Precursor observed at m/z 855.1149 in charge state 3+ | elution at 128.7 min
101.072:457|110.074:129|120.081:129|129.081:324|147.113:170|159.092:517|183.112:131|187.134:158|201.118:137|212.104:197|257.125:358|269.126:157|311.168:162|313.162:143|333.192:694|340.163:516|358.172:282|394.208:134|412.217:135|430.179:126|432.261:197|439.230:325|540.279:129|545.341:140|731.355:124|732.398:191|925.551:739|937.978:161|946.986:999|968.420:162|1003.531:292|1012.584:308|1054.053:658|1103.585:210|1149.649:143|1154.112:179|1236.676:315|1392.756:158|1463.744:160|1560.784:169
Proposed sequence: AGQTVTIWGADAGVSHSPPSVLVWK (confidence 99%)
Modifications: none | Molecular formula: C117H179N31O34 | Calculated mass: 2562.3231 Da | Mass error: -0.1 ppm | Bonds covered: 15 of 24 | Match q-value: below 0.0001 | Source protein: Lamin-B2 (LMNB2, P14732) | Organism: Gallus gallus | Measured neutral mass: 2562.323 Da | Order not fixed by the main ion series: A1-Q3, W8-D11, G13-V14, P18-V21
Fragment matches: 101.072 a2 | 110.074 imm H | 147.113 y1 | 159.092 imm W | 257.125 b3 | 333.192 y2 | 340.163 b4-H2O | 358.172 b4 | 432.261 y3 | 439.230 b5-H2O | 540.279 b6-H2O | 545.341 y4 | 732.398 y14²⁺ | 925.551 y8 | 937.978 y18-H2O²⁺ | 946.986 y18²⁺ | 1003.531 y19²⁺ | 1012.584 y9 | 1054.053 y20²⁺ | 1103.585 y21²⁺ | 1149.649 y10 | 1154.112 y22²⁺ | 1236.676 y11 | 1392.756 y13

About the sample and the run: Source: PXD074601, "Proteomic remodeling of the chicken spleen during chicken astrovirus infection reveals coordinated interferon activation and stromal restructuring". The sample under study is from Gallus gallus. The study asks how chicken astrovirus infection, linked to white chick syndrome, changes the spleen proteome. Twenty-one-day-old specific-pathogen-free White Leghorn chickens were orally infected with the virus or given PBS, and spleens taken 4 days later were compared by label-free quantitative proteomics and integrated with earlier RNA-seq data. Experimental condition: strain: specific-pathogen-free White Leghorn; material: spleen; time: 4 days post-infection. Proteins were subjected to digestion with trypsin. The data come from Q Exactive.